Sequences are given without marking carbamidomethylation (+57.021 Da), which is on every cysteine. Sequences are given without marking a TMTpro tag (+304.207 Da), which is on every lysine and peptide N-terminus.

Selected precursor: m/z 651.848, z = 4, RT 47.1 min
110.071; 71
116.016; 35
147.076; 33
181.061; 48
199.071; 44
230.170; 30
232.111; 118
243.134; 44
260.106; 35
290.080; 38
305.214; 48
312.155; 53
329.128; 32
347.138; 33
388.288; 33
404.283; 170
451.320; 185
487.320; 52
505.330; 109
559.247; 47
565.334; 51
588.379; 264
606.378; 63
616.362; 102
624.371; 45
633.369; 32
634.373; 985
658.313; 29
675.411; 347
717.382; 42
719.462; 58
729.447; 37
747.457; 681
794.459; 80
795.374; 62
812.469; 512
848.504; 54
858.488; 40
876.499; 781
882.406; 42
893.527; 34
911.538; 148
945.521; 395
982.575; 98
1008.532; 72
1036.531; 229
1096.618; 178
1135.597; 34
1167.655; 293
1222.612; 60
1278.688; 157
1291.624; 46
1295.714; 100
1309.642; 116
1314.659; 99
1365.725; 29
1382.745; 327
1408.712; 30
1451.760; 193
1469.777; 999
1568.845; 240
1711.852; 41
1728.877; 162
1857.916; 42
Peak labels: {"y1": 451.320, "y2": 588.379, "y3": 675.411, "y4": 812.469, "y5": 911.538, "y6": 982.575, "y7": 1096.618, "y8": 1167.655, "y9": 1295.714, "y10": 1382.745, "y11": 1469.777, "y12": 1568.845, "y13": 1728.877, "y14": 1857.916, "b1": 404.283, "b2": 505.330, "b3": 634.373, "b4": 747.457, "b5": 876.499, "b6": 1036.531, "b7": 1135.597, "y4-H2O": 794.459, "y5-H2O": 893.527, "y9-NH3": 1278.688, "y10-NH3": 1365.725, "y11-H2O": 1451.760, "y13-NH3": 1711.852, "b2-H2O": 487.320, "b3-H2O": 616.362, "b4-H2O": 729.447, "b5-H2O": 858.488, "a3": 606.378, "a4": 719.462, "a5": 848.504, "a6": 1008.532, "internal-CV-CO": 232.111, "internal-EL": 243.134, "internal-CV": 260.106, "internal-EC": 290.080, "internal-CVS-H2O": 329.128, "internal-CVS": 347.138, "H immonium": 110.071, "cleaved tag": 305.214}
Top hit: VTELECVSSQANAVHSHK (99%)
Mods: only the fixed ones | Theoretical neutral mass: 2603.3623 Da | Intensity explained: 86% | Bonds covered: 17 of 17 | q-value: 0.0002 | Protein's organism: Rattus norvegicus

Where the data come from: The sample was obtained from Rattus norvegicus. Experimental condition: material: hippocampus; time: young adult (8 weeks old at start); tmt mix: ethanol gavage and water gavage rats; fraction: 23. Peptides were generated by digestion with trypsin. Mass spectrometer used: Q Exactive HF.